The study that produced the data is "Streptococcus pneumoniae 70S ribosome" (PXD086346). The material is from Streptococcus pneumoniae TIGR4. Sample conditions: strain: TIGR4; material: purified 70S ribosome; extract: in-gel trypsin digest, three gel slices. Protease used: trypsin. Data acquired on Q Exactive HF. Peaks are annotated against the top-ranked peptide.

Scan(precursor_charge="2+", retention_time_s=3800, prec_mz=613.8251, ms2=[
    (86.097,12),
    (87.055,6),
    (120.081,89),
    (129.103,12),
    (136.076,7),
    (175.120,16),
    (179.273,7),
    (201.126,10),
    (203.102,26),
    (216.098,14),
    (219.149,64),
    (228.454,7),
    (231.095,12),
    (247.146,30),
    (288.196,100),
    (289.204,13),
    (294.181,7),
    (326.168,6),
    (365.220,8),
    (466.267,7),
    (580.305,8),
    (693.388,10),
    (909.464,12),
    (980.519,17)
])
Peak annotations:
294.181	y(2) +FK
365.220	y(3) +A
466.267	y(4) +T
580.305	y(5) +N
693.388	y(6) +L
909.464	y(8) +TD
980.519	y(9) +A
247.146	b(2) +VF
129.103	y(1)-H2O
219.149	a(2)
216.098	int(NT)
86.097	immonium L/I
87.055	immonium N
120.081	immonium F
Peptide: VFATDLNTAFK
Reliability: 99%
Competing matches: none found
Modified residues: none | Molecular formula: C57H87N13O17 | Mass error: +1.1 ppm | Intensity explained: 59% | Taxon: Streptococcus pneumoniae | Residues whose order the peaks leave open: V1-F2, T4-D5, F10-K11